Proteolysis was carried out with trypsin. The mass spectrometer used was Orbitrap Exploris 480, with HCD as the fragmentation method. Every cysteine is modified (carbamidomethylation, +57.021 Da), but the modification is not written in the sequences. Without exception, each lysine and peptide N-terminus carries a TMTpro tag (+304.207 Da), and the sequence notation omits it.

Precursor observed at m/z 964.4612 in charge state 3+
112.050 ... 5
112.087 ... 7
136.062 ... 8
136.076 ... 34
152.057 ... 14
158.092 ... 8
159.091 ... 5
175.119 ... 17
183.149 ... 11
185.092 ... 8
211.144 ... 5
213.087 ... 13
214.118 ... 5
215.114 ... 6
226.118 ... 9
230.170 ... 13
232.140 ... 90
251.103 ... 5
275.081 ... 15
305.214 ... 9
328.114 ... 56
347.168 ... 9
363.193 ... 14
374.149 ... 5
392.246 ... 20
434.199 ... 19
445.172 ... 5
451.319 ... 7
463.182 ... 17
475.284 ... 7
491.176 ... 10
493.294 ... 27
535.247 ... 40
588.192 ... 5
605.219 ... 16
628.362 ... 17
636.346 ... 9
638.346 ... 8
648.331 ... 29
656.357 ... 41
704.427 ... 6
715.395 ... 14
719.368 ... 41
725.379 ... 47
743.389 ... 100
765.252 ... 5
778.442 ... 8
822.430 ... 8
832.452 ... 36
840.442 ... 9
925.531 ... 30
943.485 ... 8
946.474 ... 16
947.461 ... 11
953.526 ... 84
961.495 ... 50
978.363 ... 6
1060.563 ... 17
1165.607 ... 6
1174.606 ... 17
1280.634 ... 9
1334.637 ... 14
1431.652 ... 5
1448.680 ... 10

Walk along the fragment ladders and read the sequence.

Since the precursor at m/z 964.4612 has charge 3+, its neutral mass is 2890.362 Da.

y series (read from the C-terminus; start 19.018, water plus a proton):
y1 175.119: +156.101 = R
y2 232.140: +57.021 = G
y3 347.168: +115.028 = D
y4 434.199: +87.031 = S
y5 535.247: +101.048 = T
y6 648.331: +113.084 = L/I
y7 719.368: +71.037 = A
y8 832.452: +113.084 = L/I
y9 961.495: +129.043 = E
y10 1060.563: +99.068 = V
y11 1174.606: +114.043 = N
y12 1334.637: +160.031 = C(+57.02)
y13 1448.680: +114.043 = N
End of the y ladder to MH+: 1442.69 = an unread stretch

Starting from a proton (1.007), the b series reads from the N-terminus:
b1 392.246: +391.239 = S with the terminal +304.21
b2 493.294: +101.048 = T
b3 656.357: +163.063 = Y
b4 743.389: +87.032 = S
b5 840.442: +97.053 = P
b6 953.526: +113.084 = L/I
b8 1165.607: +212.081 = a mass that would fit D + P
b9 1280.634: +115.027 = D

Joining the ladders at b 1280.634 and y 1448.680: 163.06 = Y

The steps fix STYSPL<gap 212.081>DYNCNVELALTSDGR, where a mass stands for residues that they leave open. L = Leu or Ile.

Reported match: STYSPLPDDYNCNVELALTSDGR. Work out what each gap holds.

212.081 = PD (calculated 212.080)
The whole peptide comes to 2890.362 Da, against 2890.362 measured.

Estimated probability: 0.99
Peak assignments: {"112.09": "Imm-R-NH3", "136.08": "Imm-Y", "158.09": "y1-NH3", "175.12": "y1", "183.15": "PL-CO internal", "185.09": "SP internal", "211.14": "PL internal", "213.09": "PD internal", "214.12": "NV internal", "215.11": "y2-NH3", "232.14": "y2", "251.10": "YS internal", "275.08": "NC internal", "305.21": "intact tag", "328.11": "PDD internal", "347.17": "y3", "374.15": "CNV internal", "392.25": "b1", "434.20": "y4", "475.28": "b2-H2O", "491.18": "PDDY internal", "493.29": "b2", "535.25": "y5", "605.22": "PDDYN internal", "628.36": "a3", "638.35": "b3-H2O", "648.33": "y6", "656.36": "b3", "715.40": "a4", "719.37": "y7", "725.38": "b4-H2O", "743.39": "b4", "765.25": "PDDYNC internal", "822.43": "b5-H2O", "832.45": "y8", "840.44": "b5", "925.53": "a6", "943.49": "y9-H2O", "953.53": "b6", "961.50": "y9", "1060.56": "y10", "1165.61": "b8", "1174.61": "y11", "1280.63": "b9", "1334.64": "y12", "1431.65": "y13-NH3", "1448.68": "y13"}